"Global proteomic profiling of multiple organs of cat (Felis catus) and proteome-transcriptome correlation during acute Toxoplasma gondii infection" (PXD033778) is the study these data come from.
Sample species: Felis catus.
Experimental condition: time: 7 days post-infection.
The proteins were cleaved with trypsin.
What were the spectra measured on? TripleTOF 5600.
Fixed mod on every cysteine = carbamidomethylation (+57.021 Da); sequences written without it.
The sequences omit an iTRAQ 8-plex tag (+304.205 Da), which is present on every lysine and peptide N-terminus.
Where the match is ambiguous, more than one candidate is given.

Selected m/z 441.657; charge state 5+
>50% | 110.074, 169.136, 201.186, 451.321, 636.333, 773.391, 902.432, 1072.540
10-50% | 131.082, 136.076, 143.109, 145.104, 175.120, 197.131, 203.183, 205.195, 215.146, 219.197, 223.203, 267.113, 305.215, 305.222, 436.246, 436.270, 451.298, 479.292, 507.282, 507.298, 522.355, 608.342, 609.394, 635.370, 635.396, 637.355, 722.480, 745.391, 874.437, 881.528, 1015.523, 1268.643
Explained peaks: 110.074 = imm(H) | 305.215 = intact tag | 436.246 = b(1) | 451.321 = y(1) | 479.292 = a(2) | 507.298 = b(2) | 522.355 = y(2) | 608.342 = a(3) | 609.394 = y(3) | 636.333 = b(3) | 722.480 = y(4) | 773.391 = b(4) | 874.437 = a(5) | 902.432 = b(5) | 1015.523 = b(6) | 1072.540 = b(7) | 1268.643 = b(9)-H2O
Peptide call: MAEHELGITPVLSAK
Certainty: near certain
Alternatives: none
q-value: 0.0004; Protein match: Molecule interacting with CasL protein 1 (MICAL1, A0ABI7VWA0); Observed mass: 2203.249 Da; Residues whose order the peaks leave open: I8-V11